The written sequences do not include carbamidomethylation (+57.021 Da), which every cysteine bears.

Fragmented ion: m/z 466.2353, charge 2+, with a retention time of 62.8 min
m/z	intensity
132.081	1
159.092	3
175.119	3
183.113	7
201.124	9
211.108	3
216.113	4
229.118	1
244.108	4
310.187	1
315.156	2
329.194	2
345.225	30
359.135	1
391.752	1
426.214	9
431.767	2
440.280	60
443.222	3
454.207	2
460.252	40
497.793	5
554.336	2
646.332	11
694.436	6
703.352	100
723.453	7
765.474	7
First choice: EVGWDGLR, probability 99%
Mods: none | Precursor error: +0.1 ppm | Intensity explained: 66% | Protein: Tenascin (TNC, P24821) | Protein's organism: Homo sapiens | Measured neutral mass: 930.456 Da
Peak identities:
703.352: y6
460.252: y4
345.225: y3
646.332: y5
201.124: a2
244.108: int(GW)
216.113: int(GW-CO)
159.092: immonium W
175.119: y1
211.108: b2-H2O
443.222: y4-NH3
315.156: y5-NH3^2+
454.207: b4-H2O
359.135: int(GWD)
229.118: b2

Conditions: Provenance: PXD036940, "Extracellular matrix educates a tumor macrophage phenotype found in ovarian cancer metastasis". This one is from Homo sapiens. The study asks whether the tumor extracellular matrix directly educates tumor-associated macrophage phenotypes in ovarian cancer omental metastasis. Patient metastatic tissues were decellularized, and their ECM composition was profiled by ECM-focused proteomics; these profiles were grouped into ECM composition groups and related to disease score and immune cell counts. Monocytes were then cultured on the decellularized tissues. Sample details: clinical group: ovarian cancer metastasis; extract: ECM enrichment, urea solubilization, trypsin digest. Proteolytic enzyme: trypsin. Spectrometer: Q Exactive.